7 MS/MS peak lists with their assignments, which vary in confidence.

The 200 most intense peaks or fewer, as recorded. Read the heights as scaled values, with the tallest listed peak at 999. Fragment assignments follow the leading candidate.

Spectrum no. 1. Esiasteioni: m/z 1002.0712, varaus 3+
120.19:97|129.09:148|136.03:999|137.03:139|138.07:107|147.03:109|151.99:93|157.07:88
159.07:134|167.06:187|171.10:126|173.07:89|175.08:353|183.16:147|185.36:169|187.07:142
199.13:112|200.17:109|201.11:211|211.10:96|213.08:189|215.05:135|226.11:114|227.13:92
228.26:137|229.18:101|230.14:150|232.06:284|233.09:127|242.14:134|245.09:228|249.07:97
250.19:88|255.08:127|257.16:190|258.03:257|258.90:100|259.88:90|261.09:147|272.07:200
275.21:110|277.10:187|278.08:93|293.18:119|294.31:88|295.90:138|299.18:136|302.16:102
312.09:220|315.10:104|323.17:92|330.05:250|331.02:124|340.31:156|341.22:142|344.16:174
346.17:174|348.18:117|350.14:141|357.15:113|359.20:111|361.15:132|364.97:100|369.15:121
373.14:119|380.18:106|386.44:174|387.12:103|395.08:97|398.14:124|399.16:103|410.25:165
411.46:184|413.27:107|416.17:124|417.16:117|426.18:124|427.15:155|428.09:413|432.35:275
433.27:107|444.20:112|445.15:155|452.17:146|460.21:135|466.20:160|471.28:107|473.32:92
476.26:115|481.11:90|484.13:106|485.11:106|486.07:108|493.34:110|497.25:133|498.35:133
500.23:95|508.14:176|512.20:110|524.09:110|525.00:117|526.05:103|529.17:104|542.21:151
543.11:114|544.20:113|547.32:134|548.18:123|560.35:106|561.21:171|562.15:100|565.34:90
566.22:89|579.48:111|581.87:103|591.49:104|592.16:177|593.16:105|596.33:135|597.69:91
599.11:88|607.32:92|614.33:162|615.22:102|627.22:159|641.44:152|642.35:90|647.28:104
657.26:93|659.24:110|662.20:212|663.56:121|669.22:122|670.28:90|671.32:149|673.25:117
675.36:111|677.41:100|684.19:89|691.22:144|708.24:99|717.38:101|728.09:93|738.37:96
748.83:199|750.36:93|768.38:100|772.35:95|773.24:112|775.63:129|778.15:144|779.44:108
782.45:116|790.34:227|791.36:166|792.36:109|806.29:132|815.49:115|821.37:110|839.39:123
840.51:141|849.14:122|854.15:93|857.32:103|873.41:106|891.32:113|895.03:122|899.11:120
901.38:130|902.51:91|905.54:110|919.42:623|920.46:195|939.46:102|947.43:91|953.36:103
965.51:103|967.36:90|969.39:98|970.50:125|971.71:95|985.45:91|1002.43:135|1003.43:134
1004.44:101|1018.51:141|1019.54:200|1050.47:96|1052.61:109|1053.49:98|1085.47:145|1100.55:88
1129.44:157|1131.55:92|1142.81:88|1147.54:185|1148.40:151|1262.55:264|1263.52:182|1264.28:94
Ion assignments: 175.08 = y1 +R | 232.06 = y2 +G | 361.15 = y3 +E | 561.21 = y5 +EA | 662.20 = y6 +T | 790.34 = y7 +Q | 919.42 = y8 +E | 1018.51 = y9 +V | 1147.54 = y10 +E | 1262.55 = y11 +D | 242.14 = b2 +LQ | 524.09 = b4 +S[+79.9663]D | 691.22 = b5 +S[+79.9663] | 778.15 = b6 +S | 426.18 = b4-H3PO4 | 920.46 = y8 isotope | 1148.40 = y10 isotope | 1263.52 = y11 isotope
Best match: LQS[+79.9663]DS[+79.9663]SSSTQVFESVDEVEQTEAEGR (prob. 20%); or LQS[+79.9663]DSSS[+79.9663]STQVFESVDEVEQTEAEGR (prob. 5%); or LQS[+79.9663]DSS[+79.9663]SSTQVFESVDEVEQTEAEGR (prob. 5%); or LQS[+79.9663]DSSSS[+79.9663]TQVFESVDEVEQTEAEGR (prob. 5%)
These differ only in where the modification sits.

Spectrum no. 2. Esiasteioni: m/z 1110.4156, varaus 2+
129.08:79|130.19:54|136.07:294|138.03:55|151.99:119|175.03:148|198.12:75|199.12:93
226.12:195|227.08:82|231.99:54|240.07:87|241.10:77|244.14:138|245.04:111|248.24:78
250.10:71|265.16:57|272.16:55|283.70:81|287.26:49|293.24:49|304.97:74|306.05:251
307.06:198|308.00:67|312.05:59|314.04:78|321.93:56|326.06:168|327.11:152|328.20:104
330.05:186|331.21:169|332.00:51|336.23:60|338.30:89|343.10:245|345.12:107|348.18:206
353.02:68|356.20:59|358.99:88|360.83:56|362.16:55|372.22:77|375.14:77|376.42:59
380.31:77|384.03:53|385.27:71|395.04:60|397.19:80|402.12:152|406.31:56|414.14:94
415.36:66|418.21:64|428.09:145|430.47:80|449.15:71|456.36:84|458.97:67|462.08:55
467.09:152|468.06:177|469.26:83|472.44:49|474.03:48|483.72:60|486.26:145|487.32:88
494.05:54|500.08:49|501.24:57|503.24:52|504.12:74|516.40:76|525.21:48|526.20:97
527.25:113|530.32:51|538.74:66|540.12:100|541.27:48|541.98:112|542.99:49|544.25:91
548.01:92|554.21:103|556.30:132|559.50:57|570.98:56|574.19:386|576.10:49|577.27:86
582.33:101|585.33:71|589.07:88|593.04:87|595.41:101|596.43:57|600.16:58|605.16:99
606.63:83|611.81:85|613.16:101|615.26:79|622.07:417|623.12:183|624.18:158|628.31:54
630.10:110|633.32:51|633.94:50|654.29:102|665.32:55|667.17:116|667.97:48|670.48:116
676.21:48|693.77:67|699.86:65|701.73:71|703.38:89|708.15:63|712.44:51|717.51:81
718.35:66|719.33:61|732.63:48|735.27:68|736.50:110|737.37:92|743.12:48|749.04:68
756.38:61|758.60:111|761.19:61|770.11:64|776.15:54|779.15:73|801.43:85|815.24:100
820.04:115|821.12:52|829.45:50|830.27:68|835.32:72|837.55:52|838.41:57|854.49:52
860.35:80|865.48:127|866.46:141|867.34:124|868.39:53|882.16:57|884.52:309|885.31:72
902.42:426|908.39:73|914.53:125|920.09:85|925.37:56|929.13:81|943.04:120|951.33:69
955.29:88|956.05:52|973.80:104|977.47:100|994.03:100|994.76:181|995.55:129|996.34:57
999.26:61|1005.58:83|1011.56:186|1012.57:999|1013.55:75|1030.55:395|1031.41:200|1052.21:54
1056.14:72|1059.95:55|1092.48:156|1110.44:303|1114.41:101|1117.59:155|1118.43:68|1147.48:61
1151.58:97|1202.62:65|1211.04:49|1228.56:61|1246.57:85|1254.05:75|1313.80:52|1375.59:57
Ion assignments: 175.03 = y1 +R | 343.10 = y3 +PA | 574.19 = y6 +SGS | 402.12 = b4 | 503.24 = b5 +T | 1092.48 = b10 | 326.06 = y3-NH3 | 815.24 = y9-H3PO4 | 902.42 = y10-H3PO4 | 1030.55 = y12-H3PO4 | 1246.57 = y14-H3PO4 | 1375.59 = y15-H3PO4 | 384.03 = b4-H2O | 486.26 = b5-NH3 | 615.26 = b6-NH3 | 1031.41 = y12-H3PO4 isotope
Best match: ASQDTEDEESGASGS[+79.9663]DSGSPAR (prob. 40%); or ASQDTEDEESGASGSDS[+79.9663]GSPAR (prob. 30%); or ASQDTEDEESGASGSDSGS[+79.9663]PAR (prob. 25%)
These differ only in where the modification sits.

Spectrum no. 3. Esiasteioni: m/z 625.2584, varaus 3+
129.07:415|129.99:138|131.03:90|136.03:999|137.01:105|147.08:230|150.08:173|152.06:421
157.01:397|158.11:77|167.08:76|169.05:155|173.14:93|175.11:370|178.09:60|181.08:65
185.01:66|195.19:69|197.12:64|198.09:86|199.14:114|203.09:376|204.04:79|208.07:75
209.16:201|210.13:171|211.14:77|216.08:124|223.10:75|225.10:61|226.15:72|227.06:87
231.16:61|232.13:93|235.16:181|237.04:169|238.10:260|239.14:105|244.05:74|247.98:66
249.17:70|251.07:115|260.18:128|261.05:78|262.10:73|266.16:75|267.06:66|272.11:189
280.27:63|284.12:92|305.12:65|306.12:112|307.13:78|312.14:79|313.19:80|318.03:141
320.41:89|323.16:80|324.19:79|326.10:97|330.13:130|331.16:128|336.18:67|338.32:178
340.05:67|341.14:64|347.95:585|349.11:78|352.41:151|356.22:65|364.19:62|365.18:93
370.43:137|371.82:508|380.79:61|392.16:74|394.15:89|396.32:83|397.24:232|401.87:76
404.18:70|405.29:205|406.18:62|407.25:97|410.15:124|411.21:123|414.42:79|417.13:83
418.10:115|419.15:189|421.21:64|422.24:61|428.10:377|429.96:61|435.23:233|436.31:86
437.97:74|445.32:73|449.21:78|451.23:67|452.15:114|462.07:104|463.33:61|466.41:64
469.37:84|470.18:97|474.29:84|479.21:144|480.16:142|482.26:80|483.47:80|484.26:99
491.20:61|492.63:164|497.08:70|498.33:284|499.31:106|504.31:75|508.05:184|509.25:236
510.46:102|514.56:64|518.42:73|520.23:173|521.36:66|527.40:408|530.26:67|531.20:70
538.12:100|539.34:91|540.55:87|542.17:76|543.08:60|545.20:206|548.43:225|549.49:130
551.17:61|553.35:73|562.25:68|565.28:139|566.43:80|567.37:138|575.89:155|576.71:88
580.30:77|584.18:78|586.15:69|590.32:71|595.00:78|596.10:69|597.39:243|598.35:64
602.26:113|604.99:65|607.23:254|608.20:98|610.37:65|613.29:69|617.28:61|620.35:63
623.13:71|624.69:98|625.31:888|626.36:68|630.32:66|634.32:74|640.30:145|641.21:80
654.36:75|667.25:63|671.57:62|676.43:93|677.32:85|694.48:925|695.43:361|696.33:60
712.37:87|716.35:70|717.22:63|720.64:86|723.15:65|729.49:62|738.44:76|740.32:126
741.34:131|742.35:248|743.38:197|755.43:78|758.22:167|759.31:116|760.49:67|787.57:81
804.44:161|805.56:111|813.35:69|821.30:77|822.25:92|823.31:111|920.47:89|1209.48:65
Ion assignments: -
Best match: unknown

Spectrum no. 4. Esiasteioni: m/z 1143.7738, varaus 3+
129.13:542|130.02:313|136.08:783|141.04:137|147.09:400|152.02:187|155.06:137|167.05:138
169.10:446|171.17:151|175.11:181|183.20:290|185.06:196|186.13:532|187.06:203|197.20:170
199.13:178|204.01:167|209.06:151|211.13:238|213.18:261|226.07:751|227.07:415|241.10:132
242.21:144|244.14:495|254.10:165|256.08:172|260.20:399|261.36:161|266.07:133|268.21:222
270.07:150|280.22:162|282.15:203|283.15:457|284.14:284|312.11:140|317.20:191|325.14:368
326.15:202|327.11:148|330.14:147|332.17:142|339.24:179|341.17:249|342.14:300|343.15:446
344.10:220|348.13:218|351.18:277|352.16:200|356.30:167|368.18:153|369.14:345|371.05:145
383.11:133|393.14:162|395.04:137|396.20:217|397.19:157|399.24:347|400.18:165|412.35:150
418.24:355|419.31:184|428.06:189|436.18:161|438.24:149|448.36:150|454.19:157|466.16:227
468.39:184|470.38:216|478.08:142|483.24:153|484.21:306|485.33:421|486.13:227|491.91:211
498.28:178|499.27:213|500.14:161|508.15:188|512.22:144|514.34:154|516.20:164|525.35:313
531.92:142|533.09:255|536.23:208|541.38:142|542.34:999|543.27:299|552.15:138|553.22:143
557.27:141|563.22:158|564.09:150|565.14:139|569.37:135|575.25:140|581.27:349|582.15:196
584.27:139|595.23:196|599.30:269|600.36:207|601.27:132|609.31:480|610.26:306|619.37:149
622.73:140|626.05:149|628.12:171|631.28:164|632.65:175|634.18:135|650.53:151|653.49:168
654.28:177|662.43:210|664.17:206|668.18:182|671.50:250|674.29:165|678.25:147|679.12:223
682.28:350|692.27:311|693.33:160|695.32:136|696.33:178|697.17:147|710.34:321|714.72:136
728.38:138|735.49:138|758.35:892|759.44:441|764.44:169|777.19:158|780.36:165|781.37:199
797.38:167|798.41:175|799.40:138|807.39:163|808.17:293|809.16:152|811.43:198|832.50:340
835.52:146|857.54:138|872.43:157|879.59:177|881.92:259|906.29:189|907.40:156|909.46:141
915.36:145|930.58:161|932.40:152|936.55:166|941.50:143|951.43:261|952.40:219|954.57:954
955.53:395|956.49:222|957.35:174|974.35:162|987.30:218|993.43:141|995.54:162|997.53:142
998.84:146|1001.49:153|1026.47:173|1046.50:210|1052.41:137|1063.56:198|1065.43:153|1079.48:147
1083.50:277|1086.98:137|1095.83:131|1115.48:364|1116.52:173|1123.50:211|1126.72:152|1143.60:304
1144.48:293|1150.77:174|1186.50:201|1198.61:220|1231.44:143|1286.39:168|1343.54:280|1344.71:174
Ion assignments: 147.09 = y1 +K | 260.20 = y2 +L | 485.33 = y4 +PQ | 542.34 = y5 +G | 758.35 = y7 +SE | 857.54 = y8 +V | 954.57 = y9 +P | 1083.50 = y10 +E | 1198.61 = y11 +D | 930.58 = y16++ | 186.13 = b2 +GQ | 317.20 = b3 +M | 418.24 = b4 +T | 129.13 = y1-H2O | 242.21 = y2-H2O | 936.55 = y9-H2O | 169.10 = b2-NH3 | 1115.48 = b10-H3PO4 | 543.27 = y5 isotope | 759.44 = y7 isotope | 955.53 = y9 isotope
Best match: GQMTEDIRS[+79.9663]DVEEPDS[+79.9663]S[+79.9663]DDEPVSEGPQLK (prob. 90%); or GQMT[+79.9663]EDIRSDVEEPDS[+79.9663]S[+79.9663]DDEPVSEGPQLK (prob. 5%)
These differ only in where the modification sits.

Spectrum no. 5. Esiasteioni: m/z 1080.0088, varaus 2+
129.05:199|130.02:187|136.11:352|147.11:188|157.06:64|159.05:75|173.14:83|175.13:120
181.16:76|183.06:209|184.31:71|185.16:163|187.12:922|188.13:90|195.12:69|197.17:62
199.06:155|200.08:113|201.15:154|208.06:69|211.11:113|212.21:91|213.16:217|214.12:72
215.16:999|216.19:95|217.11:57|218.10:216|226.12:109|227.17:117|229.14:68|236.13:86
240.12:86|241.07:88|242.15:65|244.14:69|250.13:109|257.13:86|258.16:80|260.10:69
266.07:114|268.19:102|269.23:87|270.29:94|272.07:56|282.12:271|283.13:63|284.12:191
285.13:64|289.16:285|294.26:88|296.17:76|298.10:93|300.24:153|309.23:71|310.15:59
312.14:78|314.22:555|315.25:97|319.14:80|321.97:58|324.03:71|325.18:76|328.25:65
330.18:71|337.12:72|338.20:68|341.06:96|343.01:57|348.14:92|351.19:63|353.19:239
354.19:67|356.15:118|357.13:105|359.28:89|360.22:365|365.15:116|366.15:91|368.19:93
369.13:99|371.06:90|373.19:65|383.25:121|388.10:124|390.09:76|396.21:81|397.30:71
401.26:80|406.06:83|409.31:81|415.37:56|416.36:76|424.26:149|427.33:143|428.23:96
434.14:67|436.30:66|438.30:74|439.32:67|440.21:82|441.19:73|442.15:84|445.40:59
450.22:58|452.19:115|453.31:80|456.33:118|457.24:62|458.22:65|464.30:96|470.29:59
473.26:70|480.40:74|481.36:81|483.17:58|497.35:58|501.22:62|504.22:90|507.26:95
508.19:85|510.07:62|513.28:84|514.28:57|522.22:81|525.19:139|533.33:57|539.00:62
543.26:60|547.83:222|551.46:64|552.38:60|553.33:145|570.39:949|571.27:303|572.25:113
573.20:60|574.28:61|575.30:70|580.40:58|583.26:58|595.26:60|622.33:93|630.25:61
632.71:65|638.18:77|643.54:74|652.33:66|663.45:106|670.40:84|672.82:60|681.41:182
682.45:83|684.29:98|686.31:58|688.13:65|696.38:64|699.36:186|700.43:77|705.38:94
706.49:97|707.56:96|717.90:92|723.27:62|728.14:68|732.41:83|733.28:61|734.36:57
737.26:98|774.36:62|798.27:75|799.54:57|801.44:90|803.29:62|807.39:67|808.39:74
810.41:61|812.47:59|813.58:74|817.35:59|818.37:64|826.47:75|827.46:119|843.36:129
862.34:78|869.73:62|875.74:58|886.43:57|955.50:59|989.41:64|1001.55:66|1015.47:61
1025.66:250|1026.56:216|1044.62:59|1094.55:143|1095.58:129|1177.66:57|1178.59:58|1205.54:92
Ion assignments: -
Best match: no confident match

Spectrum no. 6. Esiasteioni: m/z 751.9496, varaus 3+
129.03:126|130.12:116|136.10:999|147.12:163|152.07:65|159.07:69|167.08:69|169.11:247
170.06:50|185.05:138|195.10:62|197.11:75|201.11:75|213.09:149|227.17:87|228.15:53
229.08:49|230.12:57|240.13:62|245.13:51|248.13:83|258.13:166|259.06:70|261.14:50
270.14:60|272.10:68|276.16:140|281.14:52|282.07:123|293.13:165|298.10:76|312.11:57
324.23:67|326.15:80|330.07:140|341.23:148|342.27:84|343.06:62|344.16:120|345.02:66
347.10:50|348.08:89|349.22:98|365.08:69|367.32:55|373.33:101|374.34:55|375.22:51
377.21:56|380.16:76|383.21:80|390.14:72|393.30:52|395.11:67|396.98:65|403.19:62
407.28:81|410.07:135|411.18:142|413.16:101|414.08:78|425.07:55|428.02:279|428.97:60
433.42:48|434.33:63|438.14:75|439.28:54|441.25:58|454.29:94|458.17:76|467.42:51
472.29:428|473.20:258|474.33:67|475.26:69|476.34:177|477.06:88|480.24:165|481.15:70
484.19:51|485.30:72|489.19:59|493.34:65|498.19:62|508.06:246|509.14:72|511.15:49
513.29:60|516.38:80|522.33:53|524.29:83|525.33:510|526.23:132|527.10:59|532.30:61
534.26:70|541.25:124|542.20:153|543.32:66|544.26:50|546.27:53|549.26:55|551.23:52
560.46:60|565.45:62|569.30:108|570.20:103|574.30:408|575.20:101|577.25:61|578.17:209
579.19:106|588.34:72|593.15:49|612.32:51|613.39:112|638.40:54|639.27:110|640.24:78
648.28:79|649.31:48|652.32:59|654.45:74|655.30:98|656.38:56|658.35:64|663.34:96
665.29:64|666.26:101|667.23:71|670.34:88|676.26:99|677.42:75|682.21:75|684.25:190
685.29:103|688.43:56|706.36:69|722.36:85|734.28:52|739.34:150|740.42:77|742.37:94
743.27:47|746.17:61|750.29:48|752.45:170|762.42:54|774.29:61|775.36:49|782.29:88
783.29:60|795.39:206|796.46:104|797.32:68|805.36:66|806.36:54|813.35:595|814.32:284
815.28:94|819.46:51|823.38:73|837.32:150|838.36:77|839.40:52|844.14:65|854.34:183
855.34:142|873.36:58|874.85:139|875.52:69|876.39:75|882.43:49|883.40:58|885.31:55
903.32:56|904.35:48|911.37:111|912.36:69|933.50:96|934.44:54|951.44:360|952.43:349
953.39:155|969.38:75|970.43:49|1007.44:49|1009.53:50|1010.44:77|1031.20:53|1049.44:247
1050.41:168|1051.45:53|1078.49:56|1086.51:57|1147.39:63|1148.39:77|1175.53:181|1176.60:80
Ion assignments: 147.12 = y1 +K | 276.16 = y2 +E | 472.29 = y4 +PV | 639.27 = y5 +S[+79.9663] | 1147.39 = y9 | 574.30 = y9++ | 159.07 = b2 +AS | 272.10 = b3 +L | 782.29 = b7 | 911.37 = b8 +E | 258.13 = y2-H2O | 454.29 = y4-H2O | 541.25 = y5-H3PO4 | 670.34 = y6-H3PO4 | 837.32 = y7-H3PO4 | 1049.44 = y9-H3PO4 | 525.33 = y9-H3PO4++ | 341.23 = b4-H3PO4 | 569.30 = b6-H3PO4 | 684.25 = b7-H3PO4 | 813.35 = b8-H3PO4 | 685.29 = b7-H3PO4 isotope | 814.32 = b8-H3PO4 isotope | 838.36 = y7-H3PO4 isotope | 912.36 = b8 isotope
Best match: ASLS[+79.9663]PMDEPVPDS[+79.9663]ES[+79.9663]PVEK (prob. 90%); or AS[+79.9663]LSPMDEPVPDS[+79.9663]ES[+79.9663]PVEK (prob. 10%)
These differ only in where the modification sits.

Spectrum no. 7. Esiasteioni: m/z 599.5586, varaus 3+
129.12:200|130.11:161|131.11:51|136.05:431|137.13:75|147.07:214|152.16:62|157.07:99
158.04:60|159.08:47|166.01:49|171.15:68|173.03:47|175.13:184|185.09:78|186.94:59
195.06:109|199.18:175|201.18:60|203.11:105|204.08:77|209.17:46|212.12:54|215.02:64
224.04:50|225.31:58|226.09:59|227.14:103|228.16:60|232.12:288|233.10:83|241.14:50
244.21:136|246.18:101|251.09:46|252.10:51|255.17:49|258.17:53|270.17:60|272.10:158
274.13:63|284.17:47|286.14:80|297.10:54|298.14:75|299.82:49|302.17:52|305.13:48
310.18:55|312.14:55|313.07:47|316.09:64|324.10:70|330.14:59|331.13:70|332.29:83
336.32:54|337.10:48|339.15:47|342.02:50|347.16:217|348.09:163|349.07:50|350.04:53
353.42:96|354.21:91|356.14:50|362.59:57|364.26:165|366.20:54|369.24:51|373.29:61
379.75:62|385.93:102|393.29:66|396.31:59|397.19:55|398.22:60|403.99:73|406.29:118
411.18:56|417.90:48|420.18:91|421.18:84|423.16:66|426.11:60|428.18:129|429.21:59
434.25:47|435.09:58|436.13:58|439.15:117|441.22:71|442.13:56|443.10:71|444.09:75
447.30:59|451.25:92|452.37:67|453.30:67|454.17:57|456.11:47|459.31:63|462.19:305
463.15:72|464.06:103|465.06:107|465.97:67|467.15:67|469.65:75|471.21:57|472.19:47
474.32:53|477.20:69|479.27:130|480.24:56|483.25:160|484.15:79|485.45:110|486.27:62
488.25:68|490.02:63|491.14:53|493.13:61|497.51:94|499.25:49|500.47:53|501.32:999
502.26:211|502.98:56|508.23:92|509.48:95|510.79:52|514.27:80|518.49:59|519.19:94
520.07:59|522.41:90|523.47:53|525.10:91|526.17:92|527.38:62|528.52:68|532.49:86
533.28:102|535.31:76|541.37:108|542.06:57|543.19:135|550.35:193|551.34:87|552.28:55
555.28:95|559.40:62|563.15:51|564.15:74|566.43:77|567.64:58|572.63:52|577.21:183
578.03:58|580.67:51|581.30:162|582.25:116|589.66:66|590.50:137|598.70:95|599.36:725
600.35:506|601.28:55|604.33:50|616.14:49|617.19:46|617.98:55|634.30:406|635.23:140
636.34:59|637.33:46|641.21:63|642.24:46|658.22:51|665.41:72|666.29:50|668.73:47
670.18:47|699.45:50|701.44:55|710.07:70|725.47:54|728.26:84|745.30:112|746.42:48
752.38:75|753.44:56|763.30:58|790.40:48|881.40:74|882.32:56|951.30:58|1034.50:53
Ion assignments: 175.13 = y1 +R | 232.12 = y2 +G | 347.16 = y3 +D | 462.19 = y4 +D | 577.21 = y5 +D | 634.30 = y6 +G | 227.14 = b2 +LI | 364.26 = b3 +H | 550.35 = b5 +GE | 665.41 = b6 +D | 752.38 = b7 +S | 157.07 = y1-H2O | 745.30 = y7-H2O | 199.18 = a2 | 533.28 = b10-H3PO4++ or b5-NH3 | 463.15 = y4 isotope | 551.34 = b5 isotope | 578.03 = y5 isotope | 635.23 = y6 isotope | 746.42 = y7-H2O isotope
Best match: LIHGEDSDS[+79.9663]EGDDDGR (prob. 75%); or LIHGEDS[+79.9663]DSEGDDDGR (prob. 25%)
These differ only in where the modification sits.

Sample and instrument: Taxonomy: Mus musculus. Spectra were acquired on Orbitrap Fusion Lumos. Low-resolution MS/MS; allow 0.5 m/z on fragment masses.